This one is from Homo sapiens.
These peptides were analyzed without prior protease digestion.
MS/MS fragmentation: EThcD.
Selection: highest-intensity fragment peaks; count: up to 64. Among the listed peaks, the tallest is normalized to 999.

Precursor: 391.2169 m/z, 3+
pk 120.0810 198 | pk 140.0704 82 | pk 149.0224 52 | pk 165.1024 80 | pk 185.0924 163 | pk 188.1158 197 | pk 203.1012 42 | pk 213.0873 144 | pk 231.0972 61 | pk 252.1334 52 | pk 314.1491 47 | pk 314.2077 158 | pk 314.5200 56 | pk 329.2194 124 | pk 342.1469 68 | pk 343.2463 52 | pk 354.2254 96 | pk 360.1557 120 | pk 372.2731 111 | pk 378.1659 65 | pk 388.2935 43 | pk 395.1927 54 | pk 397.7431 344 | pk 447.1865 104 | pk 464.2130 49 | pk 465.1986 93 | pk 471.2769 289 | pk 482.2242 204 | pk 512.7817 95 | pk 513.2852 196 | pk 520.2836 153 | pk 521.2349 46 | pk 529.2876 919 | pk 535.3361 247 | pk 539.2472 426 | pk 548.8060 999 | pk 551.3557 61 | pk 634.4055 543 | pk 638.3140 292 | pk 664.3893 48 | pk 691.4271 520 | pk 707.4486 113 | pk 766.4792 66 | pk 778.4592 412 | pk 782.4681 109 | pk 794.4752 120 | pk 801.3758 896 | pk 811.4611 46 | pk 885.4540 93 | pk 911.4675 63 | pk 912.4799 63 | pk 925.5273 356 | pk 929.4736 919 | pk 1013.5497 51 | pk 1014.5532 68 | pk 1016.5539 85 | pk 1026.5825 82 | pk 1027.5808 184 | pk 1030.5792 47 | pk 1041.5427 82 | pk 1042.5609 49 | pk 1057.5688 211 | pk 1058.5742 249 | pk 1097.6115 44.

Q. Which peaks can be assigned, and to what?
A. 120.0810 (F immonium), 203.1012 (a2), 213.0873 (b2-H2O), 231.0972 (b2), 314.5200 (y8^3), 354.2254 (y6^2), 360.1557 (b3-H2O), 372.2731 (z3), 378.1659 (b3), 388.2935 (y3), 395.1927 (c3), 397.7431 (y7^2), 447.1865 (b4-H2O), 465.1986 (b4), 471.2769 (y8^2), 482.2242 (c4), 513.2852 (y9-NH3^2), 529.2876 (c9^2), 535.3361 (z4), 539.2472 (c5), 551.3557 (y4), 634.4055 (z5), 638.3140 (c6), 691.4271 (z6), 707.4486 (y6), 778.4592 (z7), 794.4752 (y7), 801.3758 (c7), 925.5273 (z8), 929.4736 (c8), 1026.5825 (z9), 1027.5808 (z9+H), 1057.5688 (c9), 1058.5742 (c9 13C)

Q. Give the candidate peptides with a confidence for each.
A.
1. ETFSGVYKKL (confidence 0.99)